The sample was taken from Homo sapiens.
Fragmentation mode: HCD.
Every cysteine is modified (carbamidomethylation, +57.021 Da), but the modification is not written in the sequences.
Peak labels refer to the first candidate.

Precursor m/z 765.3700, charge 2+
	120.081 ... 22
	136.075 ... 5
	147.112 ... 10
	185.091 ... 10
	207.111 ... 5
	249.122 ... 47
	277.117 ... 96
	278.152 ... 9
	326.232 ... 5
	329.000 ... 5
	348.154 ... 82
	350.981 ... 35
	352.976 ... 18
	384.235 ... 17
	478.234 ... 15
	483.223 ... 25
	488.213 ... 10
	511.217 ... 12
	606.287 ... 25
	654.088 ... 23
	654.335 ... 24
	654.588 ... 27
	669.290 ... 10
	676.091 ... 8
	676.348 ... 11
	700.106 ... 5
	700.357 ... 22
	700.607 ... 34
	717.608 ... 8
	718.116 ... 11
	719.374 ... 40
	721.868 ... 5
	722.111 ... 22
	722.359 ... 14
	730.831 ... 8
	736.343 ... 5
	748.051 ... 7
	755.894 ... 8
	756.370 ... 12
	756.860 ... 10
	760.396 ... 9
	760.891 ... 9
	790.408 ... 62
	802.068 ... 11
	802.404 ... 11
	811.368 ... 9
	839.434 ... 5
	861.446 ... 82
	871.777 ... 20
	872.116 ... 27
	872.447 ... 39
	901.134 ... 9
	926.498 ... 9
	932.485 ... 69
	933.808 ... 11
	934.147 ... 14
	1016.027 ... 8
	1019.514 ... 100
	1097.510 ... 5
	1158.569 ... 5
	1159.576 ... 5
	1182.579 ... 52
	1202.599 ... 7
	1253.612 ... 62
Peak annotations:
120.081	immonium F
136.075	immonium Y
147.112	y1
249.122	a2
277.117	b2
278.152	y2
348.154	b3
478.234	y4
483.223	a4
511.217	b4
606.287	y5
669.290	b6
719.374	y6
756.860	precursor-NH3²⁺
790.408	y7
861.446	y8
932.485	y9
1019.514	y10
1182.579	y11
1253.612	y12
Candidate: FEAYSAAALQEAMK 0.90
Formula: C68H104N16O22S | Share of listed intensity explained: 59% | Cleavages seen: 11 of 13 | Species: Homo sapiens | Neutral mass: 1528.725 Da